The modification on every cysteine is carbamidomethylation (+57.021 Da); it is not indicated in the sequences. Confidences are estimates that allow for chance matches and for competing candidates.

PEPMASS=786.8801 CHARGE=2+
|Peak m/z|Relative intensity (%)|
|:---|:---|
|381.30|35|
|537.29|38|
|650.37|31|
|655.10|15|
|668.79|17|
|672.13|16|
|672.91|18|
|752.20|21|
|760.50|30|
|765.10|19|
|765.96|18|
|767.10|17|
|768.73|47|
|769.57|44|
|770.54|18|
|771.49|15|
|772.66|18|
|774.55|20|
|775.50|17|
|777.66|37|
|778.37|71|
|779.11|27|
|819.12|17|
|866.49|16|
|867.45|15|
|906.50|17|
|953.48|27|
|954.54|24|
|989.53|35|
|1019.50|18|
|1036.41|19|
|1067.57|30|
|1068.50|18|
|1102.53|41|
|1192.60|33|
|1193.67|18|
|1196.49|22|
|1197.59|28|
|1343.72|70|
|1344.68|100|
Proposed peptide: TQFENSSEIGVFSK (99%)
Calculated monoisotopic mass: 1571.7468 Da
Share of listed intensity explained: 36%
Backbone bonds with an ion: 8 of 13
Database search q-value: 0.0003
Species: Ceratopteris richardii
Measured neutral mass: 1571.746 Da
Stretches of unproven order: T1-Q2, S7-E8, G10-V11, F12-K14
Fragment matches:
* 1343.72 = y12
* 537.29 = y5
* 777.66 = parent-18^2
* 381.30 = y3
* 1192.60 = b11
* 650.37 = y6
* 1067.57 = y10
* 953.48 = y9
* 1196.49 = y11
* 1036.41 = b9
* 1068.50 = y10 M+1
* 1019.50 = b9-17
* 1193.67 = b11 M+1
* 866.49 = y8

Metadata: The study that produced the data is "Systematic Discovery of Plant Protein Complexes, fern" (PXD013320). The specimen is from Ceratopteris richardii. Cleavage enzyme: trypsin. Measured on Orbitrap Fusion. Low-resolution MS/MS; allow 0.5 m/z on fragment masses.